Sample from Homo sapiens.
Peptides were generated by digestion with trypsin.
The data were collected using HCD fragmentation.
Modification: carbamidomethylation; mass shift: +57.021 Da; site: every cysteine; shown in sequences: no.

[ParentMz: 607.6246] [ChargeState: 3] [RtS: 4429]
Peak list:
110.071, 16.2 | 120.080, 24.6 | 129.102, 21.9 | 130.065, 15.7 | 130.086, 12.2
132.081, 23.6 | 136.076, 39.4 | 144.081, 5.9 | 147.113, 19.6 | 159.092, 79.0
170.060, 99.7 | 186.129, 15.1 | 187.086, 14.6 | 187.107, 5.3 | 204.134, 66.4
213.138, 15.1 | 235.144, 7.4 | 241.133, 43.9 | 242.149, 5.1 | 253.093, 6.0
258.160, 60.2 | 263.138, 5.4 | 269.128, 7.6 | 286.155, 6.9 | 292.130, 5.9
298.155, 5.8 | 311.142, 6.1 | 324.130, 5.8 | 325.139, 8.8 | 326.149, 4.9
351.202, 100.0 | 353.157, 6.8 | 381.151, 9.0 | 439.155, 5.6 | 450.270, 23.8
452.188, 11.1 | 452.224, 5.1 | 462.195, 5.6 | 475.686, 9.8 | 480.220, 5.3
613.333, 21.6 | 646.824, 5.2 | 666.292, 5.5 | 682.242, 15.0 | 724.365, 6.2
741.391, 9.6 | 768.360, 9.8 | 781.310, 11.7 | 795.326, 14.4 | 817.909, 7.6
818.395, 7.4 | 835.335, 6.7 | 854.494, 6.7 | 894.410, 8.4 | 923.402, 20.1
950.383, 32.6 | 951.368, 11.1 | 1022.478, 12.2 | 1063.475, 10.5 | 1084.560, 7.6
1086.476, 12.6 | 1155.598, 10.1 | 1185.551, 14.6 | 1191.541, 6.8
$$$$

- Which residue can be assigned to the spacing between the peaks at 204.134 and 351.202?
  The gap comes to 147.068. The residue that fits is phenylalanine (F), residue mass 147.068.

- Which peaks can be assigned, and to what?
  147.11 y1+, 204.13 y2+, 351.20 y3+, 450.27 y4+, 613.33 y5+, 741.39 y6+, 768.36 y14++, 286.16 b2+, 666.29 b6+, 129.10 y1-H2O+, 130.09 y1-NH3+, 187.11 y2-NH3+, 724.37 y6-NH3+, 258.16 a2+, 235.14 int. YV-CO, 242.15 int. IQ, 253.09 int. DH, 263.14 int. YV, 292.13 int. QY, 324.13 int. ADH, 381.15 int. GADH, 439.16 int. DHAD, 110.07 immonium H, 120.08 immonium F, 136.08 immonium Y, 159.09 immonium W

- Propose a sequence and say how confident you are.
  {"WVGADHADDIQYVFGK": 0.99}